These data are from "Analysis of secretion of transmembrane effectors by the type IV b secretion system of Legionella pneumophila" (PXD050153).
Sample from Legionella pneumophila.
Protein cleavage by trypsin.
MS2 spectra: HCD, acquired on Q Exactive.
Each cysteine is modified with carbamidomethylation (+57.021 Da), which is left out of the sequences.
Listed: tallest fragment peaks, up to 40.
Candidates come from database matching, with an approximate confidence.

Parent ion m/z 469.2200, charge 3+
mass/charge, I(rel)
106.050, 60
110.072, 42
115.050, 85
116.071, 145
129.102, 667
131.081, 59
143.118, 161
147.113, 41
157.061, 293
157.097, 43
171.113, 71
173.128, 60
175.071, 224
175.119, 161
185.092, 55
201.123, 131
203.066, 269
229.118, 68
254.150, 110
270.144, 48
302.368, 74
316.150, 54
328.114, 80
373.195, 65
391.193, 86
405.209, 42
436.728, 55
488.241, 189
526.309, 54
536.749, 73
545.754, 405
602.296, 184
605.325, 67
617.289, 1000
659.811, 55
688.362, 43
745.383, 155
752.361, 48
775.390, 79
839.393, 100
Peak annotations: 175.119 (y1 +R), 391.193 (y3 +SE), 617.289 (y5 +PE), 745.383 (y6 +K), 373.195 (y6(2+)), 545.754 (y9(2+) +ESE), 602.296 (y10(2+) +I), 659.811 (y11(2+) +D), 203.066 (b2 +SD), 316.150 (b3 +I), 536.749 (y9-18(2+)), 175.071 (a2), 201.123 (internal-DI-28), 229.118 (internal-DI)
Leading candidate: SDIESEKPESER (prob. 0.99)
Formula: C56H92N16O26
Precursor mass error: +0.9 ppm
Matched intensity: 51%
Bonds covered: 7 of 11
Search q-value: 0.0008
Source protein: T4SS meta-effector polyglutamylase SidJ (sidJ, A0AAP3HAU9)
Organism: Legionella pneumophila
Precursor neutral mass: 1404.638 Da